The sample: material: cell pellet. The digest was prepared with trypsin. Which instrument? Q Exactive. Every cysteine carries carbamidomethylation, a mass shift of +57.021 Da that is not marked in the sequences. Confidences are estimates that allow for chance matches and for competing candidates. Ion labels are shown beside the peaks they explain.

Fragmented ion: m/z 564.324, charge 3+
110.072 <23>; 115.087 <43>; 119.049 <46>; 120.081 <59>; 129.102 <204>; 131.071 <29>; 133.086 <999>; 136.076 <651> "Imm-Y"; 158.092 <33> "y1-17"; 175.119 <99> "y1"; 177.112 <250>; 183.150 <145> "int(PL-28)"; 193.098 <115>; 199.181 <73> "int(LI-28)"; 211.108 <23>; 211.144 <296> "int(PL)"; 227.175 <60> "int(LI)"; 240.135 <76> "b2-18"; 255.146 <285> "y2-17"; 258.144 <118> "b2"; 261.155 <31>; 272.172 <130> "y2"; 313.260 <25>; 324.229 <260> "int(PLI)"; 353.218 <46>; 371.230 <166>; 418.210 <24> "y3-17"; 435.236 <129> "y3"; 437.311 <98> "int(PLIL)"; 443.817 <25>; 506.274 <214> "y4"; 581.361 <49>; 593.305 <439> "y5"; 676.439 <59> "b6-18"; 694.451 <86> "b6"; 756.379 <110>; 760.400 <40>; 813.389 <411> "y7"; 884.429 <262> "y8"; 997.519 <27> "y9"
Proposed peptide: EKPLILLAGYSAYPR
Match probability: 0.90
Runners-up: EKLPILLAGYSAYPR (0.10)
Two adjacent residues could be the other way round.
Elemental formula: C80H127N19O21; Monoisotopic mass: 1689.9454 Da; Explained intensity: 64%; Bond coverage: 9 of 14